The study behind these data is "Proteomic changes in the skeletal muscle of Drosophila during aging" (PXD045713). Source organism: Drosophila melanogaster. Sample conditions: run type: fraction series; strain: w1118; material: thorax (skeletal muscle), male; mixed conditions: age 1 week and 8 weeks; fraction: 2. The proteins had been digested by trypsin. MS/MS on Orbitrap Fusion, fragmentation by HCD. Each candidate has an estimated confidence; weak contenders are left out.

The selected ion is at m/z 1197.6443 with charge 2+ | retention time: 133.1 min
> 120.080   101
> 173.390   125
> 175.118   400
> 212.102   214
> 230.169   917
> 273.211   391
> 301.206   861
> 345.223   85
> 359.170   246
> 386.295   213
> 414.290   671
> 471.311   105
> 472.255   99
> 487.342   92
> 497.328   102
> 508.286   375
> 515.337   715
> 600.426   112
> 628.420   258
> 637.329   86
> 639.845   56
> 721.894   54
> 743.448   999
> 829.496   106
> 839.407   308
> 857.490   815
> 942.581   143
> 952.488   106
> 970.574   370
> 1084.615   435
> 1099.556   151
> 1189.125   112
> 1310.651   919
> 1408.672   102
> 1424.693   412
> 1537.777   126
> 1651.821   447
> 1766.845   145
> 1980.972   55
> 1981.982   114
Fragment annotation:
ion	m/z
y1 +R	175.118
y3 +AV	345.223
y4 +Y	508.286
y5 +E	637.329
y7 +AM	839.407
y8 +I	952.488
y9 +F	1099.556
y11 +PN	1310.651
y12 +N	1424.693
y13 +I	1537.777
y14 +N	1651.821
y15 +D	1766.845
y17 +TL	1980.972
b1 +(+229.16)-A	301.206
b2 +L	414.290
b3 +T	515.337
b4 +L	628.420
b5 +D	743.448
b6 +N	857.490
b7 +I	970.574
b8 +N	1084.615
b3-18	497.328
a1	273.211
a2	386.295
a3	487.342
a4	600.426
a6	829.496
a7	942.581
prec-17(2+)	1189.125
int. NP	212.102
int. PNF	359.170
int. PNFI	472.255
immonium F	120.080
whole tag	230.169
y17 iso1	1981.982
Leading candidate: (+229.16)-ALTLDNINPNFIAMEYAVR [probable, 90%]
Molecular formula: C105[13C]4H173N26[15N]O31S
Calculated monoisotopic mass: 2393.2616 Da
Mass error: +5.2 ppm
Bond coverage: 15 of 18
Species: Drosophila melanogaster
Measured neutral mass: 2393.274 Da